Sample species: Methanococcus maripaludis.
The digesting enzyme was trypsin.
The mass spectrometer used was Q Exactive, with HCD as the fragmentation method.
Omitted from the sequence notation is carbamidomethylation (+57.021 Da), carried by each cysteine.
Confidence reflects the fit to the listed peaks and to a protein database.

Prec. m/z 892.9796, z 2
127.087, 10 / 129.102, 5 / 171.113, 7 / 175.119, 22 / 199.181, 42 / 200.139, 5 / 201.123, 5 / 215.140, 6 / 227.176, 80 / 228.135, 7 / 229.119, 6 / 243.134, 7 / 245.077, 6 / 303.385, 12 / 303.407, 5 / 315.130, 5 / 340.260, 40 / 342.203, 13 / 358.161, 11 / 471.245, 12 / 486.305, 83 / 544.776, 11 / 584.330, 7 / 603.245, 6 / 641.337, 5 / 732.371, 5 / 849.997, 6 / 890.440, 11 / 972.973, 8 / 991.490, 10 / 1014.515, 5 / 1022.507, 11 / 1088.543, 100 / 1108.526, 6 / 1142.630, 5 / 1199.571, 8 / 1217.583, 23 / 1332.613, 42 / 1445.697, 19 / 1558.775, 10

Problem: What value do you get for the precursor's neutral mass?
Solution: 1783.945 Da [(m/z − 1.00728) × 2].

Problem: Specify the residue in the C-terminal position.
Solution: R (arginine).

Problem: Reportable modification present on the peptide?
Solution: Nope.

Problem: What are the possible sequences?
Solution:
* LILLDEPTGTMDPITR (near certain)

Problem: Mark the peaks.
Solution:
* 175.119 = y1+
* 199.181 = a2+
* 201.123 = int. LD-CO
* 215.140 = int. IT
* 227.176 = b2+
* 229.119 = int. LD
* 245.077 = int. DE
* 340.260 = b3+
* 342.203 = int. LLD
* 358.161 = int. LDE
* 471.245 = int. LLDE
* 486.305 = y4+
* 544.776 = y10++
* 603.245 = int. PTGTMD
* 732.371 = y6+
* 890.440 = y8+
* 991.490 = y9+
* 1088.543 = y10+
* 1199.571 = y11-H2O+
* 1217.583 = y11+
* 1332.613 = y12+
* 1445.697 = y13+
* 1558.775 = y14+

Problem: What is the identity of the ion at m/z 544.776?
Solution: The annotation at m/z 544.776 is y10++, which stands for the last 10 residues (PTGTMDPITR), charge 2+.

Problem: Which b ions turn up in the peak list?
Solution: b2 and b3.

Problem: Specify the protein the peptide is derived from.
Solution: Glycine betaine/carnitine/choline transport ATP-binding protein OpuCA (opuCA, A0A2L1C9A1), residues 449 to 464; it is shared, with other genes numbering 8.